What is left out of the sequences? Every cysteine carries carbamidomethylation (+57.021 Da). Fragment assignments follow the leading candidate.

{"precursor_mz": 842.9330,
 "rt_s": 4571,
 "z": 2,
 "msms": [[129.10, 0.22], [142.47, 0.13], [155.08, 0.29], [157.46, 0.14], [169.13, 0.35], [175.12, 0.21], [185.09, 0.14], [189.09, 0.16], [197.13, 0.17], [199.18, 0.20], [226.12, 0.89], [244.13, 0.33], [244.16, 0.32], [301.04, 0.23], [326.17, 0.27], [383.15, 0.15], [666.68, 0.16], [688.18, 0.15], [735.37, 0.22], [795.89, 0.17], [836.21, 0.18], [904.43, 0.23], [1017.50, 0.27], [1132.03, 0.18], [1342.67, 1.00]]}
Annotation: 175.12 -> y1, 904.43 -> y9, 1017.50 -> y10, 1342.67 -> y13, 244.13 -> b3, 155.08 -> b2-H2O, 226.12 -> b3-H2O, 169.13 -> int(VP-CO), 197.13 -> int(VP)
Proposed sequence: ATAVPVEIAEAACAVGR (prob. 0.90)
Mods: only the fixed ones
Elemental formula: C71H121N21O24S
Mass error: -5.9 ppm
Explained intensity: 56%
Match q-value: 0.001
Source protein: Formimidoyltransferase-cyclodeaminase (NITMOv2_4516, A0A0K2GIX2)
Position in protein: 401-417
Measured neutral mass: 1683.851 Da
Residues the ladder does not order: A1-A3, P5-E7, A9-G16

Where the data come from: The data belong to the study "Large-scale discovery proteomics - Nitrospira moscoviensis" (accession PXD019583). Organism: Nitrospira moscoviensis. Sample conditions: run type: fraction series; strain: M-1; genome: NZ_CP011801.1; material: cells; medium: NOB mineral salts medium with nitrite; setting: membrane bioreactor, steady state; extract: soluble protein fraction, high pH reversed-phase fractionated; fraction: high pH fraction 4. Cleavage enzyme: trypsin. These spectra were measured on Q Exactive.